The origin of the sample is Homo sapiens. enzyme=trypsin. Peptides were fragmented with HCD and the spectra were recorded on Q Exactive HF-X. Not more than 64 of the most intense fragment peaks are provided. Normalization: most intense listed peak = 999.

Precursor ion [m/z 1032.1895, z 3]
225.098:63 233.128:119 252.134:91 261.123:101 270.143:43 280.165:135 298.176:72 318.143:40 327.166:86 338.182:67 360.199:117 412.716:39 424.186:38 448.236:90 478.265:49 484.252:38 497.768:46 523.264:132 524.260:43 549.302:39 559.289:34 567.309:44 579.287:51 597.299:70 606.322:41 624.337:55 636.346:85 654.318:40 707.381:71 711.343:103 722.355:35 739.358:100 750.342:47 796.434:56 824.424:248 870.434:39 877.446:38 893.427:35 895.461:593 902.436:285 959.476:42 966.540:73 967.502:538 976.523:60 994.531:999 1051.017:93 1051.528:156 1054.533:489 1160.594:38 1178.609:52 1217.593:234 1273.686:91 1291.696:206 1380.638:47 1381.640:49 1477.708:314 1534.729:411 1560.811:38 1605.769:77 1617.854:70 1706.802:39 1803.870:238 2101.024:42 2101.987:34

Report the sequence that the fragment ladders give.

Precursor m/z 1032.1895 at 3+ works out to 3093.547 Da neutral mass.

From the C-terminus, the y series, with water plus one proton (19.018) as its origin:
y 360.199: +341.181 = a stretch of undetermined residues
y 523.264: +163.065 = Y
y 636.346: +113.082 = L/I
y 707.381: +71.035 = A
y 870.434: +163.053 = Y
y 967.502: +97.068 = P
y 1054.533: +87.031 = S
y 1217.593: +163.060 = Y
y 1477.708: +260.115 = maybe L/I + M(+15.99), or P + Y; order not shown
y 1534.729: +57.021 = G
y 1605.769: +71.040 = A
y 1706.802: +101.033 = T
y 1803.870: +97.068 = P
y 2101.024: +297.154 = a stretch of undetermined residues
Last y ion to MH+: 993.53 = a stretch of undetermined residues

For the b series, read from the N-terminus and start from a proton (1.007):
b2 225.098: +224.091 = maybe H + S; order not shown
b3 338.182: +113.084 = L/I
b 597.299: +259.117 = maybe C + R, or K + M, or M + Q; order not shown
b 654.318: +57.019 = G
b 711.343: +57.025 = G
b 824.424: +113.081 = L/I
b 895.461: +71.037 = A
b 994.531: +99.070 = V
b 1178.609: +184.078 = maybe P + S; order not shown
b 1291.696: +113.087 = L/I
b 1617.854: +326.158 = a stretch of undetermined residues

Together the steps give <gap 224.091>L<gap 259.117>GGLAV<gap 184.078>LPTAG<gap 260.115>YSPYALY<gap 341.181>, with each open stretch written as its mass. I and L are not distinguished.

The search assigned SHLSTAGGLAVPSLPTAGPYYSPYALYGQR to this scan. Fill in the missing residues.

224.091 Da is SH, whose residues add up to 224.091.
259.117 Da is STA, whose residues add up to 259.117.
184.078 Da is PS, whose residues add up to 184.085.
260.115 Da is PY, whose residues add up to 260.116.
341.181 Da is GQR, whose residues add up to 341.181.
Calculated mass 3093.556 Da; observed 3093.547 Da.

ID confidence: 99%
Peaks accounted for: 225.098 = b2; 233.128 = internal PY-CO; 252.134 = internal PTA-H2O; 261.123 = internal PY; 270.143 = internal PTA; 280.165 = internal PSL-H2O; 298.176 = internal PSL; 318.143 = internal GPY; 327.166 = internal PTAG; 338.182 = b3; 360.199 = y3; 412.716 = b9++; 424.186 = internal PYY; 448.236 = b10++; 484.252 = y8++; 497.768 = b11++; 523.264 = y4; 567.309 = internal PSLPTA; 579.287 = b6-H2O; 597.299 = b6; 636.346 = y5; 654.318 = b7; 707.381 = y6; 711.343 = b8; 739.358 = y12++; 796.434 = a9; 824.424 = b9; 870.434 = y7; 877.446 = b10-H2O; 893.427 = y16-H2O++; 895.461 = b10; 902.436 = y16++; 966.540 = a11; 967.502 = y8; 976.523 = b11-H2O; 994.531 = b11; 1051.017 = y19++; 1054.533 = y9; 1160.594 = b13-H2O; 1178.609 = b13; 1217.593 = y10; 1273.686 = b14-H2O; 1291.696 = b14; 1477.708 = y12; 1534.729 = y13; 1605.769 = y14; 1617.854 = b18; 1706.802 = y15; 1803.870 = y16; 2101.024 = y19